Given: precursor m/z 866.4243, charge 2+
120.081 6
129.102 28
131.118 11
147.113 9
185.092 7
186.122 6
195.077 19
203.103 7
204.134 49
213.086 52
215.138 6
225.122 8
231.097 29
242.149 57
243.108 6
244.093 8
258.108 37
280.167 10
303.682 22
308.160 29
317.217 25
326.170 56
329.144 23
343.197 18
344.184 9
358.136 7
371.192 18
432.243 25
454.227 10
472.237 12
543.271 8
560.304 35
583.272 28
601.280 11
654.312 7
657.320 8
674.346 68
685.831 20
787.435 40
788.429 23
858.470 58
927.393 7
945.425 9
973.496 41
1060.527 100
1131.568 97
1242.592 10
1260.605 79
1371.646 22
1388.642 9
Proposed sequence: ETLQEASDALNQDLGK
Certainty: 0.99
Formula: C71H118N20O30
Monoisotopic mass: 1730.8323 Da
Share of listed intensity explained: 89%
Cleavages seen: 14 of 15
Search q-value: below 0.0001
Stretches of unproven order: E1-T2
Annotation: 129.102 [y1-H2O] | 147.113 [y1] | 186.122 [y2-H2O] | 203.103 [a2] | 204.134 [y2] | 213.086 [b2-H2O] | 215.138 [internal-TL] | 231.097 [b2] | 242.149 [internal-LQ] | 243.108 [internal-NQ] | 244.093 [internal-QD] | 258.108 [internal-QE] | 317.217 [y3] | 326.170 [b3-H2O] | 329.144 [internal-QEA] | 343.197 [internal-TLQ] | 344.184 [b3] | 358.136 [internal-NQD] | 371.192 [internal-LQE] | 432.243 [y4] | 454.227 [b4-H2O] | 472.237 [b4] | 543.271 [y5-NH3] | 560.304 [y5] | 583.272 [b5-H2O] | 601.280 [b5] | 654.312 [b6-H2O] | 657.320 [y6-NH3] | 674.346 [y6] | 685.831 [y13-H2O 2+] | 787.435 [y7] | 858.470 [y8] | 927.393 [b9-H2O] | 945.425 [b9] | 973.496 [y9] | 1060.527 [y10] | 1131.568 [y11] | 1242.592 [y12-H2O] | 1260.605 [y12] | 1371.646 [y13-NH3] | 1388.642 [y13]

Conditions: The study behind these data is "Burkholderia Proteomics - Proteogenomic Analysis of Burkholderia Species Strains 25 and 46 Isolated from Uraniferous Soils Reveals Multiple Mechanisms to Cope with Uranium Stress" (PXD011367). Sample origin: Burkholderia sp. H5.7(2011). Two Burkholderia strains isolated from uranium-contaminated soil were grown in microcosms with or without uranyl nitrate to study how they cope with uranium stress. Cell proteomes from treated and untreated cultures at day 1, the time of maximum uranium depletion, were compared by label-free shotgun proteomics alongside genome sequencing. Recorded for this sample: strain: SRS-46; genome: SAMN08567954; material: cells; treatment: untreated (no uranium); dose: 0 µM uranium; time: 1 day; medium: 4 M medium with 0.04% yeast extract. The sample was digested using trypsin. The spectra were recorded on Q Exactive.